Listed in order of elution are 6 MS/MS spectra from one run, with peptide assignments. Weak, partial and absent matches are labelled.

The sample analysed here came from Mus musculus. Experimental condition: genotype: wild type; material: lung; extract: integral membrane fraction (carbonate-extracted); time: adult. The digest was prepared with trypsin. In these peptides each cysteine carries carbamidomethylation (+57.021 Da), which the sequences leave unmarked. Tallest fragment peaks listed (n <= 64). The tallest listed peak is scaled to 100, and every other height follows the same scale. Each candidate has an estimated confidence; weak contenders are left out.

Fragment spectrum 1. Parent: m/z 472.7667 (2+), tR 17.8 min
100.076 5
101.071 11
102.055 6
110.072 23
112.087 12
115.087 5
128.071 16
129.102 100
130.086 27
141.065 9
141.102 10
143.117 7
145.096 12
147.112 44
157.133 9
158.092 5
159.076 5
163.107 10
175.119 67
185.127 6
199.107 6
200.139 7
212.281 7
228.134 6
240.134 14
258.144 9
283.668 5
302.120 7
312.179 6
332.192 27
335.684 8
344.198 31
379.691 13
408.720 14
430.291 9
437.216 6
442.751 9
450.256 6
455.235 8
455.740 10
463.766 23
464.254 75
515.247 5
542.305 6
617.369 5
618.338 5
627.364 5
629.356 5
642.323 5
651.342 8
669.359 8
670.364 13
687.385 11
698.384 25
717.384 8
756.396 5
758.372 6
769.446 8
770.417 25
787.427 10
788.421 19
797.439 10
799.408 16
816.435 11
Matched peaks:
175.119  y1 +R
816.435  y7
408.720  y7++
200.139  b2 +KA
770.417  b7
158.092  y1-NH3
542.305  y4-NH3
670.364  y5-H2O
335.684  y5-H2O++
799.408  y7-NH3
240.134  b3-NH3
463.766  precursor-H2O++
464.254  precursor-NH3++
102.055  E immonium
112.087  R-NH3 immonium
Best match: KAGELDRR
Assignment confidence: 0.85
Other contenders: another sequence or form 0.15
Mods: none | Calculated mass: 943.5199 Da | Intensity explained: 33% | From protein: Secretory carrier-associated membrane protein (Gm45927, B2M0S3) | Precursor neutral mass: 943.519 Da

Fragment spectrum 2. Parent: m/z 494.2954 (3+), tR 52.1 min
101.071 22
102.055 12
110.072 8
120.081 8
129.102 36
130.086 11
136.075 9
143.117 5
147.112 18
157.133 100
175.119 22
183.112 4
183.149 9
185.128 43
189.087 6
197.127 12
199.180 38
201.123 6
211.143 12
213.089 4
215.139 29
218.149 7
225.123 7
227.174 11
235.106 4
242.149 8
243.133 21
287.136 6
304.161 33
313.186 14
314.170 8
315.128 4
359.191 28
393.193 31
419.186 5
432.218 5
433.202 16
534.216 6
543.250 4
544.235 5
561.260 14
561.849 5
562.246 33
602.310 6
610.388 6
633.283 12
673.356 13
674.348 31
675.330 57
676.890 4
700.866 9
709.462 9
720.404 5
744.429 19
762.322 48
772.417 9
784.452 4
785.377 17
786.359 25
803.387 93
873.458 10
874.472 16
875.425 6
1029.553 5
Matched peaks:
147.112  y1 +K
359.191  y3 +PD
602.310  y5 +KD
673.356  y6 +A
772.417  y7 +V
1029.553  y10 +GTV
676.890  y13++ +PLI
610.388  b6
709.462  b7 +V
561.849  b11++
129.102  y1-H2O
130.086  y1-NH3
218.149  b4-NH3++
Best match: KPLIGTVVAKDPDK
Assignment confidence: 0.90
Mods: none | Calculated mass: 1479.8661 Da | Intensity explained: 15% | From protein: Cadherin-5 (Cdh5, P55284) | Precursor neutral mass: 1479.864 Da

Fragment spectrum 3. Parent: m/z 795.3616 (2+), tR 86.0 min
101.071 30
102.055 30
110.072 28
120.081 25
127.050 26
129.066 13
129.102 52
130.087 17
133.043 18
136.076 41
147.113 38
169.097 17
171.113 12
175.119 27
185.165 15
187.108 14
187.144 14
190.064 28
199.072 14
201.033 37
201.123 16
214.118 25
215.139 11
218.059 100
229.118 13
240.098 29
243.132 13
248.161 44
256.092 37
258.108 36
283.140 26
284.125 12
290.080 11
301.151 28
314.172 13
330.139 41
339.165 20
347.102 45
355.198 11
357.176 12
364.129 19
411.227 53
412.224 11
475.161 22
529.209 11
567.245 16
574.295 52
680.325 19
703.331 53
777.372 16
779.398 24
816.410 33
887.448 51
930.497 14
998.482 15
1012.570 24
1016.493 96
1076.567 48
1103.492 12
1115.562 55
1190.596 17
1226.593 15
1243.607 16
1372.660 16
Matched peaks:
147.113  y1 +K
248.161  y2 +T
411.227  y3 +Y
703.331  y5 +EY
816.410  y6 +I
887.448  y7 +A
1016.493  y8 +E
1115.562  y9 +V
1372.660  y11 +EQ
218.059  b2 +GC
347.102  b3 +E
475.161  b4 +Q
129.102  y1-H2O
130.087  y1-NH3
998.482  y8-H2O
1226.593  y10-NH3
190.064  a2
201.123  internal-VE-CO
215.139  internal-IE-CO
229.118  internal-VE
240.098  internal-EQ-H2O
243.132  internal-IE
258.108  internal-EQ
290.080  internal-CE
314.172  internal-EAI
339.165  internal-EQV-H2O
357.176  internal-EQV
101.071  Q immonium
102.055  E immonium
133.043  C(cam) immonium
136.076  Y immonium
Best match: GCEQVEAIEYYTK
Assignment confidence: 0.99
Mods: only the fixed ones | Calculated mass: 1588.7079 Da | Intensity explained: 59% | From protein: Mechanosensitive cation channel TMEM63B (Tmem63b, Q3TWI9) | Precursor neutral mass: 1588.709 Da

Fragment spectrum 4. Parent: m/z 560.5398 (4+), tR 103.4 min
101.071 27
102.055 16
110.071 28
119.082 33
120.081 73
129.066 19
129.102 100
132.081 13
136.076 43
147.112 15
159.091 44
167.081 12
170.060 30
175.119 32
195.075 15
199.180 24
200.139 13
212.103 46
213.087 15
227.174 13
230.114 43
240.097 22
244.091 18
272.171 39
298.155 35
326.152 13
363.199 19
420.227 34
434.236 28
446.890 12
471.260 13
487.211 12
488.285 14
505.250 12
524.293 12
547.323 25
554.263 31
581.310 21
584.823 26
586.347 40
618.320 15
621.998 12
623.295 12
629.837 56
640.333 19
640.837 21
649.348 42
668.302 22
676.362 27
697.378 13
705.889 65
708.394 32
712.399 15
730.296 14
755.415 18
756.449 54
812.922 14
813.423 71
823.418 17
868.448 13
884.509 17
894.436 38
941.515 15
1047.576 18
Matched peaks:
175.119  y1 +R
363.199  y3 +TS
434.236  y4 +A
547.323  y5 +L
676.362  y6 +E
813.423  y7 +H
941.515  y8 +K
471.260  y8++
584.823  y10++ +NL
649.348  y11++ +E
705.889  y12++ +L
755.415  y13++ +V
812.922  y14++ +D
230.114  b2 +TQ
487.211  b4 +EQ
730.296  b6 +QD
640.333  y11-H2O++
640.837  y11-NH3++
697.378  y12-NH3++
868.448  y15-NH3++
212.103  b2-H2O
213.087  b2-NH3
894.436  b15-H2O++
101.071  Q immonium
102.055  E immonium
110.071  H immonium
Best match: TQEQQDVLENLKHELATSR
Assignment confidence: 0.99
Mods: none | Calculated mass: 2238.1240 Da | Intensity explained: 41% | From protein: Huntingtin-interacting protein 1 (Hip1, Q8VD75) | Precursor neutral mass: 2238.130 Da

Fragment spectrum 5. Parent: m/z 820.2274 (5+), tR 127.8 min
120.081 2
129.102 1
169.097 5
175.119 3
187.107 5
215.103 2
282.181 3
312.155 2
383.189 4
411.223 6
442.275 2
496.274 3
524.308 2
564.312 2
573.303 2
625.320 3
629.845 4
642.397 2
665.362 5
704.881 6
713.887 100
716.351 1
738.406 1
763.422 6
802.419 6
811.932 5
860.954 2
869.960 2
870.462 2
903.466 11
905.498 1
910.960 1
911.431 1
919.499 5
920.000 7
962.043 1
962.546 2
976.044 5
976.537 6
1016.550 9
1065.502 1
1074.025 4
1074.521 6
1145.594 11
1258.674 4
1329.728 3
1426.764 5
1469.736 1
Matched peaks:
175.119  y1 +R
442.275  y4 +GLP
642.397  y6 +SL
1074.025  y20++
716.351  y20+++
869.960  b15++
919.499  b16++ +V
976.044  b17++ +I
1065.502  y20-NH3++
187.107  b3-H2O++
860.954  b15-H2O++
120.081  F immonium
870.462  b15++ M+1
920.000  b16++ M+1
976.537  b17++ M+1
1074.521  y20++ M+1
Best match: RHPETGLFTLRSELTVIPTQGGTHPTFSCSFSLGLPR
Assignment confidence: 0.60
Other contenders: another sequence or form 0.40
Precursor neutral mass: 4096.101 Da
Likely co-fragmented peptide: DVPALEITHTFLER (2+, m/z 820.93): b2 215.103, b3 312.155, b5 496.274, y4 564.312, b6 625.320, y5 665.362, b7 738.406, y6 802.419, y7 903.466, y8 1016.550, y9 1145.594, y10 1258.674, y11 1329.728, y12 1426.764

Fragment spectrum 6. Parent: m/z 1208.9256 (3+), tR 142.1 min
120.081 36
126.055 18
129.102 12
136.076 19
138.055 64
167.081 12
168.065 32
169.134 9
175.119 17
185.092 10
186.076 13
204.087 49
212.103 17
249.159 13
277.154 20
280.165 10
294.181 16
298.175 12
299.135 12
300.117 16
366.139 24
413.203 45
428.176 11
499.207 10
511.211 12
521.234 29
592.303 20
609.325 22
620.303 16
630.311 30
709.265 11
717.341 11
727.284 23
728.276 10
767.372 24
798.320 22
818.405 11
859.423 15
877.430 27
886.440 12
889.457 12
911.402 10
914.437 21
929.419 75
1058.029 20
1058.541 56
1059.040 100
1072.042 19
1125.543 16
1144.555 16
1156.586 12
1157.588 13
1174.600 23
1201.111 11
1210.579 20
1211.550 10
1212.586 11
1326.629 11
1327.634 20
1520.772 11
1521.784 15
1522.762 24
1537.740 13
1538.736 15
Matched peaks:
630.311  y6
717.341  y7 +S
929.419  y9 +PD
1125.543  y11 +PV
1537.740  y15
277.154  b2 +YL
592.303  b5 +LSD
877.430  b8 +PST
1174.600  b11 +PLS
911.402  y9-H2O
859.423  b8-H2O
1156.586  b11-H2O
249.159  a2
212.103  internal-GPG
280.165  internal-PLS-H2O
294.181  internal-PVP
298.175  internal-PLS
299.135  internal-SPN
300.117  internal-SDP
413.203  internal-LSDP
428.176  internal-PNSE
511.211  internal-PDSPN
521.234  internal-PPGPGD
609.325  internal-PSLDPV
120.081  F immonium
136.076  Y immonium
1157.588  b11-H2O M+1
1538.736  y15 M+1
Best match: YLLSDPSTPLSPPGPGDVFFPSLDPVPDSPNSEAI
Assignment confidence: 0.90
Mods: none | Calculated mass: 3623.7559 Da | Intensity explained: 42% | From protein: V-type immunoglobulin domain-containing suppressor of T-cell activation (Vsir, Q9D659) | Precursor neutral mass: 3623.755 Da